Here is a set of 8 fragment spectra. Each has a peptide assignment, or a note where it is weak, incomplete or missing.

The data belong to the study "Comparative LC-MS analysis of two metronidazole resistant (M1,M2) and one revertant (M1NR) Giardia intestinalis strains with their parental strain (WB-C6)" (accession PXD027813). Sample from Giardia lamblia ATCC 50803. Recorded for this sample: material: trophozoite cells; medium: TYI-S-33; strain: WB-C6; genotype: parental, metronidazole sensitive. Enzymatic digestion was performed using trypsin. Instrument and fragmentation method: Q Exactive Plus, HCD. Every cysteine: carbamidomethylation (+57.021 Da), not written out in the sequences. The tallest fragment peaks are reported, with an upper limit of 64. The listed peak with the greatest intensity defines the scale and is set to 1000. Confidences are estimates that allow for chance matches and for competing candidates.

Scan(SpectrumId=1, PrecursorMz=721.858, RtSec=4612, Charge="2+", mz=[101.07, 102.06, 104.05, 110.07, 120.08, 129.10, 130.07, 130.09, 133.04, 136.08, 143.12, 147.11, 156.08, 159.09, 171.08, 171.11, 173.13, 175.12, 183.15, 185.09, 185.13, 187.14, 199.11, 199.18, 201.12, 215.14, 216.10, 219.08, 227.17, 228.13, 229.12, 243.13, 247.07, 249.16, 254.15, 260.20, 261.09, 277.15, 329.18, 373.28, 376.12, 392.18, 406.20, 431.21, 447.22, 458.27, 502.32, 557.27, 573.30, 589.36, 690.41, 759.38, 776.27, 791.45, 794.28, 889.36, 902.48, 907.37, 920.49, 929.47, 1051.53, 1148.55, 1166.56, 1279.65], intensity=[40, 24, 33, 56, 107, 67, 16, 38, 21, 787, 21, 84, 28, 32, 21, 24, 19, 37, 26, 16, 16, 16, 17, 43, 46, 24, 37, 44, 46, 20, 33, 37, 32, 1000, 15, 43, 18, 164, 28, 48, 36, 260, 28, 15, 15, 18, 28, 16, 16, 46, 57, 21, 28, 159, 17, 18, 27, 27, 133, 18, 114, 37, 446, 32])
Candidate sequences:
  YIDMETTSELLK (confidence 99%)
Annotation: 102.06 -> imm E; 104.05 -> imm M; 129.10 -> y1-H2O; 130.09 -> y1-NH3; 136.08 -> imm Y; 147.11 -> y1; 199.18 -> internal-LL-CO; 201.12 -> internal-ID-CO; 215.14 -> internal-EL-CO; 219.08 -> internal-DM-CO; 227.17 -> internal-LL; 229.12 -> internal-ID; 243.13 -> internal-EL; 247.07 -> internal-DM; 249.16 -> a2; 260.20 -> y2; 261.09 -> internal-ME; 277.15 -> b2; 373.28 -> y3; 376.12 -> internal-DME; 392.18 -> b3; 431.21 -> internal-TSEL; 502.32 -> y4; 589.36 -> y5; 690.41 -> y6; 791.45 -> y7; 902.48 -> y8-H2O; 920.49 -> y8; 1051.53 -> y9; 1148.55 -> y10-H2O; 1166.56 -> y10; 1279.65 -> y11

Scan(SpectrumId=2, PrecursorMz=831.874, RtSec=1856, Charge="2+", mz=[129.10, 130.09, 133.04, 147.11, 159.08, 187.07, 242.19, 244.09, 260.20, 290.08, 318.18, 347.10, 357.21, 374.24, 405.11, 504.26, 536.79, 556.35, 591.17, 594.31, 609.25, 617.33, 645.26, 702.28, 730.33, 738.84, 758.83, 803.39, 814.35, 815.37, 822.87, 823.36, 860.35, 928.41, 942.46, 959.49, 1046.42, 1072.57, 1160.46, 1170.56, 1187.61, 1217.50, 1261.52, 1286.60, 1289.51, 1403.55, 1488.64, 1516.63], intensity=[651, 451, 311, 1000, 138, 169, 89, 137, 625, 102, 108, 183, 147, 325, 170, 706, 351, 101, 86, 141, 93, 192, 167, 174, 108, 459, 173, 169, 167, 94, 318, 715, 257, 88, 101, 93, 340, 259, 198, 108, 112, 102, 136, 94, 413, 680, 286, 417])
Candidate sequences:
  GECEDLRGENENLK (confidence 99%)
Annotation: 129.10 -> y1-H2O; 130.09 -> y1-NH3; 133.04 -> imm C(cam); 147.11 -> y1; 159.08 -> a2; 187.07 -> b2; 242.19 -> y2-H2O; 244.09 -> internal-EN; 260.20 -> y2; 290.08 -> internal-EC; 347.10 -> b3; 357.21 -> y3-NH3; 374.24 -> y3; 405.11 -> internal-CED; 536.79 -> y9++; 591.17 -> b5; 594.31 -> y10++; 617.33 -> y5; 645.26 -> b11++; 702.28 -> b12++; 730.33 -> y12-NH3++; 738.84 -> y12++; 758.83 -> b13++; 803.39 -> y7; 822.87 -> prec-H2O++; 823.36 -> prec-NH3++; 860.35 -> b7; 942.46 -> y8-NH3; 959.49 -> y8; 1046.42 -> b9; 1072.57 -> y9; 1160.46 -> b10; 1170.56 -> y10-NH3; 1187.61 -> y10; 1261.52 -> a11; 1289.51 -> b11; 1403.55 -> b12; 1488.64 -> a13; 1516.63 -> b13

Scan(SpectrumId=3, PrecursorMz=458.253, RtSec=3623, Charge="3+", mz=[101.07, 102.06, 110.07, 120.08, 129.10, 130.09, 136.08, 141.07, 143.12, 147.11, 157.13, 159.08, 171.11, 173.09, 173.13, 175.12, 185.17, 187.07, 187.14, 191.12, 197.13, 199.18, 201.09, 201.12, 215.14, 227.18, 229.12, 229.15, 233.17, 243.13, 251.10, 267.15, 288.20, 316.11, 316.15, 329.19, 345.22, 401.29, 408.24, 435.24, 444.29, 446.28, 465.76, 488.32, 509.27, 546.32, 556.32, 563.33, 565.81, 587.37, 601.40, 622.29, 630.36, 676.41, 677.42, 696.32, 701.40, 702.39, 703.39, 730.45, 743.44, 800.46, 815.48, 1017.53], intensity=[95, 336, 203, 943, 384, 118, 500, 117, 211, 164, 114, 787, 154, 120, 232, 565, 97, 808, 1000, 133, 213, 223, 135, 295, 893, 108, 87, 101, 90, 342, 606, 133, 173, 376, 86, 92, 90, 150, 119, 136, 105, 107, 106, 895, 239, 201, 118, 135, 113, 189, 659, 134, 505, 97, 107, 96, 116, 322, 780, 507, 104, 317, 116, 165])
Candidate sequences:
  LEISDLDGNLKR (confidence 98%)
Annotation: 102.06 -> imm E; 175.12 -> y1; 215.14 -> a2; 243.13 -> b2; 408.24 -> y7++; 465.76 -> y8++; 509.27 -> y9++; 565.81 -> y10++; 587.37 -> y5; 702.39 -> y6; 815.48 -> y7; 1017.53 -> y9
Further peaks fit a co-eluting peptide: DAEISLLR, 2+, precursor 458.76. Ions: 187.07 -> b2; 288.20 -> y2; 316.11 -> b3; 401.29 -> y3; 488.32 -> y4; 601.40 -> y5; 730.45 -> y6

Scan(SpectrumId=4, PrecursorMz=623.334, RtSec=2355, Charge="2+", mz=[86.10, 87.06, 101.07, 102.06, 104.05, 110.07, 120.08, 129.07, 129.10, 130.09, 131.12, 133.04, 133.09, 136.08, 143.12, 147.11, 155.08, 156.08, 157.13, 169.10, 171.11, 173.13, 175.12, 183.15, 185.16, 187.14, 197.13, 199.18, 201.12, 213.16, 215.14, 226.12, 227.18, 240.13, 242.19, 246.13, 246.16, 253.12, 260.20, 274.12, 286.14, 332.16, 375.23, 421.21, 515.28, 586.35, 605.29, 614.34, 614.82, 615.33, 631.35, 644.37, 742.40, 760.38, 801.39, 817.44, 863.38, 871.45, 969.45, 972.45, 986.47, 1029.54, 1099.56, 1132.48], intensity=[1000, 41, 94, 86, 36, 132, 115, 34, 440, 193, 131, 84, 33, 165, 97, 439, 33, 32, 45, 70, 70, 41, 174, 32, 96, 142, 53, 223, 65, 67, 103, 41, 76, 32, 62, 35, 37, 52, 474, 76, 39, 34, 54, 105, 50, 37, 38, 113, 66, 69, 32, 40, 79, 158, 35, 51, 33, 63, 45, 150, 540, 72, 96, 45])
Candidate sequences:
  RLMNVQEDLK (confidence 99%)
Annotation: 86.10 -> imm L/I; 87.06 -> imm N; 101.07 -> imm Q; 102.06 -> imm E; 104.05 -> imm M; 129.10 -> y1-H2O; 130.09 -> y1-NH3; 147.11 -> y1; 242.19 -> y2-H2O; 260.20 -> y2; 375.23 -> y3; 515.28 -> b4; 586.35 -> a5; 614.34 -> b5; 614.82 -> prec-NH3++; 615.33 -> prec-NH3++ M+1; 742.40 -> b6; 871.45 -> b7; 969.45 -> b8-NH3; 986.47 -> b8; 1099.56 -> b9

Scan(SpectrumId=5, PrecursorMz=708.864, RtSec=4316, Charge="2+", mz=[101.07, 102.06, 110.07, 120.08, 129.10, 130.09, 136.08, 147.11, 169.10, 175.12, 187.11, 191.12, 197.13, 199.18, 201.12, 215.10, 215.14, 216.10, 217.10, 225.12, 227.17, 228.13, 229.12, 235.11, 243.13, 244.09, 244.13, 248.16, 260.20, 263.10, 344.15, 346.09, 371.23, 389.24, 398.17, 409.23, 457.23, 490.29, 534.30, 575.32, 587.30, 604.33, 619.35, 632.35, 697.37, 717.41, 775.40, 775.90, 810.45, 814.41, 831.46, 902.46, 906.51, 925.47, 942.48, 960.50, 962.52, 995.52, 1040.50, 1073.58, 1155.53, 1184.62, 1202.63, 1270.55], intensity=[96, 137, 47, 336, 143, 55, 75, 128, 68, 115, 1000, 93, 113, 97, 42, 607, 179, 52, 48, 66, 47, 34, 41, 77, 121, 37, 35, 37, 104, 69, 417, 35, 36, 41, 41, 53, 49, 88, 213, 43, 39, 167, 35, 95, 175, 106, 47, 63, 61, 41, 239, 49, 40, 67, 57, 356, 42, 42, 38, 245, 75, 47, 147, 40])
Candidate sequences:
  DVELENLNTELK (confidence 99%)
Annotation: 102.06 -> imm E; 129.10 -> y1-H2O; 130.09 -> y1-NH3; 147.11 -> y1; 187.11 -> a2; 201.12 -> internal-VE-CO; 215.10 -> b2; 215.14 -> internal-EL-CO; 225.12 -> internal-EL-H2O; 228.13 -> internal-NL; 229.12 -> internal-VE; 243.13 -> internal-EL; 244.09 -> internal-EN; 260.20 -> y2; 344.15 -> b3; 371.23 -> y3-H2O; 389.24 -> y3; 457.23 -> b4; 490.29 -> y4; 587.30 -> y5-NH3; 604.33 -> y5; 717.41 -> y6; 831.46 -> y7; 942.48 -> y8-H2O; 960.50 -> y8; 1073.58 -> y9; 1184.62 -> y10-H2O; 1202.63 -> y10
Further peaks fit a co-eluting peptide: FDDDDIYPVYR, 2+, precursor 709.32. Ions: 175.12 -> y1; 263.10 -> b2; 534.30 -> y4; 697.37 -> y5; 810.45 -> y6; 925.47 -> y7; 1040.50 -> y8; 1155.53 -> y9; 1270.55 -> y10

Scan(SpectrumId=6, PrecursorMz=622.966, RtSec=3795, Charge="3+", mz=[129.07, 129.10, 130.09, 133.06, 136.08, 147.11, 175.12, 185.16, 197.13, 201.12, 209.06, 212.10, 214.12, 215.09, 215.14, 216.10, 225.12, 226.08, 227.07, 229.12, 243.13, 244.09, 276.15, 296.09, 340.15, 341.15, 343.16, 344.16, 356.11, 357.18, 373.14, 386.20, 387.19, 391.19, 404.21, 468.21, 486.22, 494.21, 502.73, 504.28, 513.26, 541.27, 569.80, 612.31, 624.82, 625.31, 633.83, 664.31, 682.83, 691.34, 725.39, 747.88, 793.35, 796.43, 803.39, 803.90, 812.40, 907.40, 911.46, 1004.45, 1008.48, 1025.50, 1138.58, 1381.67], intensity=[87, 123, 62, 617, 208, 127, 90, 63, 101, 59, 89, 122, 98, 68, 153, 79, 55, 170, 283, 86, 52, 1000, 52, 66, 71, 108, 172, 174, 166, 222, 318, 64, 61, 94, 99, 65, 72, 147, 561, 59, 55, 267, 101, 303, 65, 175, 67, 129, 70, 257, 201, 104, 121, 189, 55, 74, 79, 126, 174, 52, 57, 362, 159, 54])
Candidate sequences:
  DQEIDQLNDALAHQEK (confidence 99%)
Annotation: 129.10 -> y1-H2O; 130.09 -> y1-NH3; 147.11 -> y1; 201.12 -> internal-ID-CO; 215.14 -> internal-EI-CO; 216.10 -> a2; 225.12 -> internal-EI-H2O; 226.08 -> b2-H2O; 227.07 -> b2-NH3; 229.12 -> internal-ID; 243.13 -> internal-EI; 244.09 -> b2; 276.15 -> y2; 343.16 -> internal-LND; 356.11 -> b3-NH3; 357.18 -> internal-IDQ; 373.14 -> b3; 386.20 -> y3-H2O; 387.19 -> y3-NH3; 404.21 -> y3; 468.21 -> b4-H2O; 486.22 -> b4; 513.26 -> y9++; 541.27 -> y4; 569.80 -> y10++; 612.31 -> y5; 624.82 -> y11-H2O++; 625.31 -> y11-NH3++; 633.83 -> y11++; 682.83 -> y12-NH3++; 691.34 -> y12++; 725.39 -> y6; 747.88 -> y13++; 796.43 -> y7; 803.39 -> y14-H2O++; 803.90 -> y14-H2O++ M+1; 812.40 -> y14++; 911.46 -> y8; 1008.48 -> y9-NH3; 1025.50 -> y9; 1138.58 -> y10; 1381.67 -> y12

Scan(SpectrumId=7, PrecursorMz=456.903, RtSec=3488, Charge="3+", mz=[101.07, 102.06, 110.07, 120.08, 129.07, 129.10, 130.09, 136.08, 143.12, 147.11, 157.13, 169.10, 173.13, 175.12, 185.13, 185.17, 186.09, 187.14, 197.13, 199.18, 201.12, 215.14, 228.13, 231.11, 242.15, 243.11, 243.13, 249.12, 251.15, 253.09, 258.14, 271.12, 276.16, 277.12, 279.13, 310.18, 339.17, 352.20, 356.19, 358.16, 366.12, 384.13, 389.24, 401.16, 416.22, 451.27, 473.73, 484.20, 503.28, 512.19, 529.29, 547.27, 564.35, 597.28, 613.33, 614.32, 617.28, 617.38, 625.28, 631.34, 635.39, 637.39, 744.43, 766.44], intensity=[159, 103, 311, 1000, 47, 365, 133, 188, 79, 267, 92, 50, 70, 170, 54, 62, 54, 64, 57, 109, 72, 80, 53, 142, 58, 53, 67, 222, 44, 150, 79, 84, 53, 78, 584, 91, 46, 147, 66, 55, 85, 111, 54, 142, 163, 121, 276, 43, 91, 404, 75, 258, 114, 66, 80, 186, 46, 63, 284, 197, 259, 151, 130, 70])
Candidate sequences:
  HDMQLLQNLEK (confidence 99%)
Annotation: 101.07 -> imm Q; 102.06 -> imm E; 110.07 -> imm H; 129.10 -> y1-H2O; 130.09 -> y1-NH3; 147.11 -> y1; 253.09 -> b2; 258.14 -> y2-H2O; 276.16 -> y2; 356.19 -> internal-LQN; 366.12 -> b3-H2O; 384.13 -> b3; 389.24 -> y3; 484.20 -> a4; 503.28 -> y4; 512.19 -> b4; 597.28 -> a5; 613.33 -> y5-H2O; 614.32 -> y5-NH3; 625.28 -> b5; 631.34 -> y5; 744.43 -> y6

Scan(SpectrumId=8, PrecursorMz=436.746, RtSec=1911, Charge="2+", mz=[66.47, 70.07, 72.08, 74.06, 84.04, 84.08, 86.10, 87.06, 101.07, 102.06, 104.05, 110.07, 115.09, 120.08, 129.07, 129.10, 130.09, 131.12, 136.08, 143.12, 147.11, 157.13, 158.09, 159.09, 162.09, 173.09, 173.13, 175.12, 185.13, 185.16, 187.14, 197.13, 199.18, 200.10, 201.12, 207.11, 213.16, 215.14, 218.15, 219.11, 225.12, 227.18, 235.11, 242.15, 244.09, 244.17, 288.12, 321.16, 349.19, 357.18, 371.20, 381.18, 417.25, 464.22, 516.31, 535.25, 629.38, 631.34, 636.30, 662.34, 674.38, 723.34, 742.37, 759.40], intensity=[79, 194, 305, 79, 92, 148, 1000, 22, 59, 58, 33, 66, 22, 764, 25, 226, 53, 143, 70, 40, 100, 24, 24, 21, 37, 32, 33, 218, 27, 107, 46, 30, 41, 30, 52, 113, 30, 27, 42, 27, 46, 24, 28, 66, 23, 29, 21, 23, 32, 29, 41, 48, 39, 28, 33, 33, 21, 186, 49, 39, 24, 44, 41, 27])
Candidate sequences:
  LQDVIER (confidence 80%)
  IQDVLER (confidence 20%)
The sequence fits with Ile and with Leu.
Annotation for the leading candidate: 72.08 -> imm V; 84.04 -> imm E-H2O; 86.10 -> imm L/I; 101.07 -> imm Q; 102.06 -> imm E; 158.09 -> y1-NH3; 175.12 -> y1; 225.12 -> b2-NH3; 242.15 -> b2; 357.18 -> b3; 371.20 -> y6-H2O++; 417.25 -> y3; 516.31 -> y4; 631.34 -> y5; 742.37 -> y6-NH3; 759.40 -> y6